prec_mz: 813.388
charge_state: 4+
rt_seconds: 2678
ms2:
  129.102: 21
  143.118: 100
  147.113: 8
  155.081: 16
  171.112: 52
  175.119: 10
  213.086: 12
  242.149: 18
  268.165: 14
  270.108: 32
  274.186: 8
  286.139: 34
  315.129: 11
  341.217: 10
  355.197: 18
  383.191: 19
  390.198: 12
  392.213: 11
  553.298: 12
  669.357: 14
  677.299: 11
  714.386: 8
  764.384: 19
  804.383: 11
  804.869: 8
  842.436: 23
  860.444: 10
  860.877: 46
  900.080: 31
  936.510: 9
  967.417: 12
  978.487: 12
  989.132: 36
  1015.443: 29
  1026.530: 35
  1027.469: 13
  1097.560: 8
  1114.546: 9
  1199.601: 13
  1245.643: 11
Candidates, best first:
#1 AVDPGLPSVKQEPPDPEEDKEENKDDSASK (prob. 0.90)
Elemental formula: C136H216N36O56
Explained intensity: 67%
Backbone bonds with an ion: 8 of 29
Protein: Methyl-CpG-binding domain protein 1 (MBD1, Q9UIS9)
Position in protein: 529-558
Taxon: Homo sapiens
Measured neutral mass: 3249.523 Da
Assigned peaks: 143.118 [a2] | 171.112 [b2] | 860.877 [y15^2] | 989.132 [y27^3] | 286.139 [b3] | 270.108 [int. DPG] | 900.080 [y24^3] | 1015.443 [y18^2] | 129.102 [y1-H2O] | 383.191 [b4] | 355.197 [a4] | 155.081 [int. PG] | 268.165 [int. PGL] | 669.357 [int. PSVKQE] | 1027.469 [y28^3] | 553.298 [b6] | 213.086 [int. DP] | 677.299 [y18^3] | 392.213 [y4] | 147.113 [y1]

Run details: This sample is of Homo sapiens origin. The sample: method: strong cation exchange fractionation; extract: strong cation exchange peptide fraction; fraction: SCX fraction 3. The enzyme used for digestion was trypsin. The method of fragmentation was HCD.